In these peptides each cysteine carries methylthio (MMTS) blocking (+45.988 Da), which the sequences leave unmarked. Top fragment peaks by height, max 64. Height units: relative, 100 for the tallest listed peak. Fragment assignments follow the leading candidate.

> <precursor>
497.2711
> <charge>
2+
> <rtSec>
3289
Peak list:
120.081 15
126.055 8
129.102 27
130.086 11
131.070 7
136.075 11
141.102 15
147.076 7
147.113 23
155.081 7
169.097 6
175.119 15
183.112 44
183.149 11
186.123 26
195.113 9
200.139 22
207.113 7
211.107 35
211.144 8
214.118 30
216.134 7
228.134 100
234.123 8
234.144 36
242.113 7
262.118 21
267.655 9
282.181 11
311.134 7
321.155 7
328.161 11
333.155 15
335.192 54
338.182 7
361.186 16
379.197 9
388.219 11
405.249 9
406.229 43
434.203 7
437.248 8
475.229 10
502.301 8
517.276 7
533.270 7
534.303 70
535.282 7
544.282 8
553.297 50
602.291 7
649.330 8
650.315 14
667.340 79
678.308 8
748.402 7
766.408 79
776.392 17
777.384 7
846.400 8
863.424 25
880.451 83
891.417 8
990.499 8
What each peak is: 147.113 (y1) | 234.144 (y2) | 335.192 (y3) | 406.229 (y4) | 553.297 (y5) | 667.340 (y6) | 766.408 (y7) | 880.451 (y8) | 228.134 (b2) | 129.102 (y1-H2O) | 130.086 (y1-NH3) | 216.134 (y2-H2O) | 388.219 (y4-H2O) | 535.282 (y5-H2O) | 649.330 (y6-H2O) | 650.315 (y6-NH3) | 748.402 (y7-H2O) | 863.424 (y8-NH3) | 211.107 (b2-NH3) | 200.139 (a2) | 186.123 (int NV-CO) | 214.118 (int NV) | 234.123 (int NF-CO) | 262.118 (int NF) | 328.161 (int NVN) | 333.155 (int NFA) | 361.186 (int VNF) | 434.203 (int NFAT) | 475.229 (int NVNF) | 120.081 (imm F)
Best candidate: INVNFATSK
Confidence in the match: very high
Modifications: none
Chemical formula: C44H72N12O14
Theoretical neutral mass: 992.5291 Da
Intensity explained: 69%
Backbone bonds with an ion: 8 of 8
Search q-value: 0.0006
Species: Marchantia polymorpha
Stretches of unproven order: none
Probably mixed in: LPPPPPGSSQPVYR [z=3] - 175.119 (y1) | 211.144 (b2) | 338.182 (y2) | 405.249 (b4) | 437.248 (y3) | 502.301 (b5) | 534.303 (y4) | 990.499 (y9)

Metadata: Organism(s): Marchantia polymorpha. Peptides were produced with trypsin as the protease. MS/MS on Orbitrap Exploris 480, fragmentation by HCD.